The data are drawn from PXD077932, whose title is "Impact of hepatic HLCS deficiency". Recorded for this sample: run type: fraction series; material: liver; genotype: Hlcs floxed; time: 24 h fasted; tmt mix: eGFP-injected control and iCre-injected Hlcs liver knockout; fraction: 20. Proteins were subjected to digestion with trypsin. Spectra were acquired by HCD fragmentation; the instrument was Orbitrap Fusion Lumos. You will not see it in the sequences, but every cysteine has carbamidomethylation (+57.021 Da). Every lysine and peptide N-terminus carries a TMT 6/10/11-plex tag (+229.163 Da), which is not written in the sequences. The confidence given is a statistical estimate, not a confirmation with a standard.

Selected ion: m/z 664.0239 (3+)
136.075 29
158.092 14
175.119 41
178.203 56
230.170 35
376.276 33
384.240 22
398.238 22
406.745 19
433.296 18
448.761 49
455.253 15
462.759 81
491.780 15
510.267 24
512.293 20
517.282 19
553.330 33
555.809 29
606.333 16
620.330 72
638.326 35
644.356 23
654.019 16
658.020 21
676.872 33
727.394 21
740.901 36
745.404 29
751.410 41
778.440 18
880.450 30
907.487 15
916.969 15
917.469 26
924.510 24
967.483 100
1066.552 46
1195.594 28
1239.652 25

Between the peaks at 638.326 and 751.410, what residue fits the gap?
Spacing 113.084 -> leucine or isoleucine (L/I), residue mass 113.084.

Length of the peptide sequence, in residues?
The peptide has 15 residues.

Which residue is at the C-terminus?
It is arginine (R).

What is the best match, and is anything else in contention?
{"RPSPQEVSELQATYR": 0.99}

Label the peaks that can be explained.
136.075: Imm-Y
158.092: y1-NH3
175.119: y1
230.170: cleaved tag
398.238: b5^2
462.759: b6^2
510.267: y4
512.293: b7^2
553.330: b3-NH3
555.809: b8^2
620.330: b9^2
638.326: y5
658.020: p-H2O^3
676.872: b10^2
740.901: b11^2
751.410: y6
778.440: b5-NH3
880.450: y7
907.487: b6-NH3
924.510: b6
967.483: y8
1066.552: y9
1195.594: y10
1239.652: b9